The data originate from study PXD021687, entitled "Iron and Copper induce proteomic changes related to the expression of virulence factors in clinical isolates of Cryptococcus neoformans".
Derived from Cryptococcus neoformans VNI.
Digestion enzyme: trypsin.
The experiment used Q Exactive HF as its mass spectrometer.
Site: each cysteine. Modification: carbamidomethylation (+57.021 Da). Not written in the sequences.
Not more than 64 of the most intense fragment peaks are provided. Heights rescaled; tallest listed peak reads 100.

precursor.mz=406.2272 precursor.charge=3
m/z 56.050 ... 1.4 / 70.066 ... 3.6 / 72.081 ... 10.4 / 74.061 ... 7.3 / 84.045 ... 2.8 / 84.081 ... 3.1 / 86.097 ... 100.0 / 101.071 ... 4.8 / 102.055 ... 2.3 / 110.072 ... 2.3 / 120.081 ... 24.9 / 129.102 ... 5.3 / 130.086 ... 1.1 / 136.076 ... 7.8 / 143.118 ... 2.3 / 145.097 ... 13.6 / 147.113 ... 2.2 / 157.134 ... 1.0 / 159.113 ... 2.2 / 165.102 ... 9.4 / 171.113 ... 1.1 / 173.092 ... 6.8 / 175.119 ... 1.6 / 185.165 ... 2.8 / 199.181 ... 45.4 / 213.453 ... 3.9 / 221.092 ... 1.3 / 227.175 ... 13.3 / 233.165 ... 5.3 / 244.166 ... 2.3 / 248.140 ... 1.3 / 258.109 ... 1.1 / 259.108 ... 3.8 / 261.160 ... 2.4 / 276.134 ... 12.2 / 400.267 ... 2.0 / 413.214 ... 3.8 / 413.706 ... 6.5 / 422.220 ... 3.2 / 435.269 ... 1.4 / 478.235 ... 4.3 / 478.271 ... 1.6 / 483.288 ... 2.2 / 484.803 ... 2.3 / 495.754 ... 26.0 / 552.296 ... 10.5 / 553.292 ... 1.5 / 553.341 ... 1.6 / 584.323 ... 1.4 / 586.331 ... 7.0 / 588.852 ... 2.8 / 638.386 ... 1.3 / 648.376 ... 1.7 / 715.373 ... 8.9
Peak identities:
70.07,imm(P)
74.06,y1++
84.05,imm(E-H2O)
84.08,imm(K-NH3)
86.10,imm(L/I)
101.07,imm(Q)
102.06,imm(E)
120.08,imm(F)
129.10,y1-H2O
130.09,y1-NH3
147.11,y1
199.18,a2
227.18,b2
233.17,internal-LF-CO
244.17,y2
248.14,internal-FQ-CO
258.11,internal-QE
261.16,internal-LF
276.13,internal-FQ
400.27,y3
413.21,y7-H2O++
413.71,y7-NH3++
422.22,y7++
495.75,y8++
552.30,y9++
586.33,y5
715.37,y6
First choice: LLFQEGERPK
Confidence: 0.99
Mods: none
Molecular formula: C55H89N15O16
Theoretical neutral mass: 1215.6612 Da
Bond coverage: 8 of 9
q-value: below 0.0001
Species: Cryptococcus neoformans
Order not shown by the fragments: G6-E7